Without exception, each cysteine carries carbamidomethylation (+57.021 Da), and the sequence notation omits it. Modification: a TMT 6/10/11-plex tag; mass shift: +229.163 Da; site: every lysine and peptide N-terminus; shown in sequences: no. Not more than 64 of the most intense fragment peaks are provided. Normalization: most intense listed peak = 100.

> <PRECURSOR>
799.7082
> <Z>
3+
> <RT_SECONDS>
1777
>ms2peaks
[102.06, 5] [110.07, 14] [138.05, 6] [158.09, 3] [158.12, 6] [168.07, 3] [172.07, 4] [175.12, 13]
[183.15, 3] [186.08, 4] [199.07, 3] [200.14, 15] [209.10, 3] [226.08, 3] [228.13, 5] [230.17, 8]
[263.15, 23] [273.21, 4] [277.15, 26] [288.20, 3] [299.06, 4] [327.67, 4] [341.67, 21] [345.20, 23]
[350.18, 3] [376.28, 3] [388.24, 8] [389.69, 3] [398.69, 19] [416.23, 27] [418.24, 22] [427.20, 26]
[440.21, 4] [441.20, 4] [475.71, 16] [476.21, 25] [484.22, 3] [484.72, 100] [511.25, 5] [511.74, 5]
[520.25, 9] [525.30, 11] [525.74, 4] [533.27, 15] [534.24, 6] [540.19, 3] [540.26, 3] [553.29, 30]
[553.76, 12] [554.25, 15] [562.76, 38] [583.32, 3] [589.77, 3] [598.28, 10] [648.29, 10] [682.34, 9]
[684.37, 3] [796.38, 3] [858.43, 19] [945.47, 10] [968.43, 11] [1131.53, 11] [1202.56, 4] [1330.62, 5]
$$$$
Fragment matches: y1 +R (175.12); y4 +TAA (418.24); y5 +D (533.27); y6 +D (648.29); y8 +PL (858.43); y9 +S (945.47); y11 +GE (1131.53); y12 +A (1202.56); y14 +GA (1330.62); b1 +D (345.20); b2 +A (416.23); b3 +H (553.29); b3++ (277.15); b4 +E (682.34); b4++ (341.67); b5 +N (796.38); b5++ (398.69); b6++ +G (427.20); b7 +D (968.43); b7++ (484.72); b9++ +VG (562.76); b10++ +A (598.28); y1-NH3 (158.09); b5-H2O++ (389.69); b7-H2O++ (475.71); b7-NH3++ (476.21); b8-NH3++ (525.74); b9-H2O++ (553.76); b9-NH3++ (554.25); b10-NH3++ (589.77); a2 (388.24); a3 (525.30); int(NG) (172.07); int(AH) (209.10); int(VGA) (228.13); int(PLDD) (441.20); imm(E) (102.06); imm(H) (110.07); tag ion (230.17)
Best match: DAHENGDVGAAGESPLDDTAAR [high]
Mods: only the fixed ones; Elemental formula: C94[13C]4H154N29[15N]O40; Calculated monoisotopic mass: 2396.1043 Da; Mass error: -0.6 ppm; Matched intensity: 82%; Bond coverage: 17 of 21; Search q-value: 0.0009; Protein match: Golgi-associated PDZ and coiled-coil motif-containing protein (Gopc, Q8BH60); Taxon: Mus musculus; Precursor neutral mass: 2396.103 Da; Order taken from the database: G12-E13, P15-L16, T19-A21

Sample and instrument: The sample derives from Mus musculus. Sample details: strain: C57BL/6 background; material: tibialis anterior muscle; health: mixed: healthy and Duchenne muscular dystrophy models; time: 16 weeks of age; multiplexed genotypes: wild type, mdx, mdx52 (3 mice each); fraction: IEF fraction 07. Cleaved with trypsin. Instrument = Q Exactive; fragmentation = HCD.